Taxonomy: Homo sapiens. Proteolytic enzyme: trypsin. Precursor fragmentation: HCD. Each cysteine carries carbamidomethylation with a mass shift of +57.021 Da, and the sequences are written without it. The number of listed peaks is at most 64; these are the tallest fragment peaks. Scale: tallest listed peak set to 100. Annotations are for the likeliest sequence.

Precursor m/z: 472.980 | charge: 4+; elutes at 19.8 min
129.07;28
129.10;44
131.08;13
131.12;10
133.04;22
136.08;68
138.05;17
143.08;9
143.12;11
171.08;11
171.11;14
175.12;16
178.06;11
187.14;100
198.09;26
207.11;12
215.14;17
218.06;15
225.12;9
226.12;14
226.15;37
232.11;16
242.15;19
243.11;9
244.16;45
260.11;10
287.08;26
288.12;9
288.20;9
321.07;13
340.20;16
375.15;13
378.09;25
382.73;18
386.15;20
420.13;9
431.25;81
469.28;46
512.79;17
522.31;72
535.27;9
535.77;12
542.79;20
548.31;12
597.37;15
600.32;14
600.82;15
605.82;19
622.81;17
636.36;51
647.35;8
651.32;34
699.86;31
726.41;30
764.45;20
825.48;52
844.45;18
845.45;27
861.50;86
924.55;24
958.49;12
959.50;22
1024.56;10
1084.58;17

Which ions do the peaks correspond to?
175.12 [y1 +R] | 288.20 [y2 +L] | 522.31 [y4 +PH] | 636.36 [y5 +N] | 764.45 [y6 +K] | 382.73 [y6 2+] | 861.50 [y7 +P] | 431.25 [y7 2+] | 1024.56 [y8 +Y] | 512.79 [y8 2+] | 548.31 [y9 2+ +A] | 605.82 [y10 2+ +D] | 699.86 [y12 2+ +ST] | 129.07 [b2 +GA] | 288.12 [int(TDA)] | 340.20 [int(PKN)] | 375.15 [int(STDA)] | 136.08 [immonium Y]

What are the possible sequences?
GAGSAM(ox)STDAYPKNPHLR [secure]

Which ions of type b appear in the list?
b2.